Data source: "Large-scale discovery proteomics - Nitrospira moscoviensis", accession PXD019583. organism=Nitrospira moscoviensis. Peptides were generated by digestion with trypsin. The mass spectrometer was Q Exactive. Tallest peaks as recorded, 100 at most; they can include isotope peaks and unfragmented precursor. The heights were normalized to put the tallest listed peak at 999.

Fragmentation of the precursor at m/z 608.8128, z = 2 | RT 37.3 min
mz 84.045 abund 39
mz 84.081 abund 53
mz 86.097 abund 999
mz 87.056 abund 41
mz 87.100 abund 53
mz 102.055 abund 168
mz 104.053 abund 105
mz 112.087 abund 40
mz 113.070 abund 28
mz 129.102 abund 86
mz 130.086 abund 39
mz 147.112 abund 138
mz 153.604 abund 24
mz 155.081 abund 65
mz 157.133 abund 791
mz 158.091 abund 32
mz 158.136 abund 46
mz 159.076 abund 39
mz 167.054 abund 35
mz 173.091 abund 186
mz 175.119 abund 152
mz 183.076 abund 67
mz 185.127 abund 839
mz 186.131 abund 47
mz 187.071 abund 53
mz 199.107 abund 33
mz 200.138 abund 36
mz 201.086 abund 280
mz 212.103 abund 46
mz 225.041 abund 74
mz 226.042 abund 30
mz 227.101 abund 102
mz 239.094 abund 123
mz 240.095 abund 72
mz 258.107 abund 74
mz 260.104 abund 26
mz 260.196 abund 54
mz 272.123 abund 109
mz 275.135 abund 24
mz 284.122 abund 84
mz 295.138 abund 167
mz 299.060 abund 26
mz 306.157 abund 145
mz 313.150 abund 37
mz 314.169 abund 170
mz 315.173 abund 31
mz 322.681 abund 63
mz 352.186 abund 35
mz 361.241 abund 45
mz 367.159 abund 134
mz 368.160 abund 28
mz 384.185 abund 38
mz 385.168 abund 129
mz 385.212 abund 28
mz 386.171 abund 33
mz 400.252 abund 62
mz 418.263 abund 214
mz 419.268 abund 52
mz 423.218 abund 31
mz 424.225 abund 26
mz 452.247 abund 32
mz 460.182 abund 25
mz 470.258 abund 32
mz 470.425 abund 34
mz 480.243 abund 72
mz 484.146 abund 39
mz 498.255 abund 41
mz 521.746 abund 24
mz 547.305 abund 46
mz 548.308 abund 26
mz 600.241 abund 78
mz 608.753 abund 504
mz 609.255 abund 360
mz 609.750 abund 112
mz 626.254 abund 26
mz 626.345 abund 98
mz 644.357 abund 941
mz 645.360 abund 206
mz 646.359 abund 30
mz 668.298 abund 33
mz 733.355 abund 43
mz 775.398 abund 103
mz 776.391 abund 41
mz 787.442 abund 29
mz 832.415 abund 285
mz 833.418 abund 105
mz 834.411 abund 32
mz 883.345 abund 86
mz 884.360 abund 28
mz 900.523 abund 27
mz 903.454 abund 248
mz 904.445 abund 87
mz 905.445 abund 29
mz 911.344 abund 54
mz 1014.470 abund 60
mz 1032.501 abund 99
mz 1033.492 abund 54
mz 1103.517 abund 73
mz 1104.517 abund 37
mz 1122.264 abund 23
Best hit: LAEAGMPEGTIK (prob. 0.99)
Explained intensity: 68%
Bond coverage: 10 of 11
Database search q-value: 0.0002
Organism: Nitrospira moscoviensis
Residues the ladder does not order: L1-A2
Peaks accounted for:
- immonium E-H2O, 84.045
- immonium K-NH3, 84.081
- immonium L/I, 86.097
- immonium L/I M+1, 87.100
- immonium E, 102.055
- immonium M, 104.053
- y1-H2O, 129.102
- y1-NH3, 130.086
- y1, 147.112
- a2, 157.133
- a2 M+1, 158.136
- int GT, 159.076
- int AE-CO, 173.091
- int AE-H2O, 183.076
- b2, 185.127
- b2 M+1, 186.131
- int EG, 187.071
- int PE-CO, 199.107
- int AE, 201.086
- int PE, 227.101
- int EAG-H2O, 240.095
- int EAG, 258.107
- int AGM, 260.104
- y2, 260.196
- int AEA, 272.123
- int PEG, 284.122
- b3, 314.169
- b3 M+1, 315.173
- y6^2+, 322.681
- y3, 361.241
- int PEGT, 385.168
- int PEGT M+1, 386.171
- y4-H2O, 400.252
- y4, 418.263
- y4 M+1, 419.268
- int PEGTI, 498.255
- y5, 547.305
- y5 M+1, 548.308
- y6-H2O, 626.345
- y6, 644.357
- y6 M+1, 645.360
- y6 M+2, 646.359
- y7, 775.398
- y8, 832.415
- y8 M+1, 833.418
- y9, 903.454
- y10, 1032.501